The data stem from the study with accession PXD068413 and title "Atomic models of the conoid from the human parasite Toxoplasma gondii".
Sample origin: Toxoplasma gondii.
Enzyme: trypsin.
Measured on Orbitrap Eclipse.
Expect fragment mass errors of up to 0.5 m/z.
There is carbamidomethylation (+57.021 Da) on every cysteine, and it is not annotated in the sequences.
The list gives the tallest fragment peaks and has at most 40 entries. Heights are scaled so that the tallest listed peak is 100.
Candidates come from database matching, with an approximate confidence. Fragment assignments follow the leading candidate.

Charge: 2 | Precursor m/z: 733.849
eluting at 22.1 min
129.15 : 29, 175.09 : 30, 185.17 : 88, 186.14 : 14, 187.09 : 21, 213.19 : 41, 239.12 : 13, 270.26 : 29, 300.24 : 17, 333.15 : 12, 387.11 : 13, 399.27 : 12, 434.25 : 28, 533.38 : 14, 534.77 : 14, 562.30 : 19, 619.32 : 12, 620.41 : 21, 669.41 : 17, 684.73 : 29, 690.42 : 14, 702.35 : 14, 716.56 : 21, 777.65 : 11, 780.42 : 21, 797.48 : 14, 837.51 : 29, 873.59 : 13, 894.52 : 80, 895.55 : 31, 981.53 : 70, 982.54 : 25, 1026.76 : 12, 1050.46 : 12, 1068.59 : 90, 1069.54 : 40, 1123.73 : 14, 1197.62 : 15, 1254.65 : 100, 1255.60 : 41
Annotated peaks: 175.09 -> y1 +R, 333.15 -> y3 +AS, 434.25 -> y4 +T, 533.38 -> y5 +V, 620.41 -> y6 +S, 780.42 -> y7 +C, 837.51 -> y8 +G, 894.52 -> y9 +G, 981.53 -> y10 +S, 1068.59 -> y11 +S, 534.77 -> y11++, 1197.62 -> y12 +E, 1254.65 -> y13 +G, 684.73 -> y14++ +L, 213.19 -> b2 +VL, 270.26 -> b3 +G, 399.27 -> b4 +E, 1050.46 -> y11-H2O, 669.41 -> b8-H2O, 185.17 -> a2, 895.55 -> y9 iso1, 982.54 -> y10 iso1, 1069.54 -> y11 iso1, 1255.60 -> y13 iso1
Best candidate: VLGESSGGCSVTASR - high, 99%
PTMs: only the fixed ones | Chemical formula: C57H99N19O24S | Intensity explained: 78% | Bonds covered: 13 of 14 | Taxon: Toxoplasma gondii | Observed mass: 1465.683 Da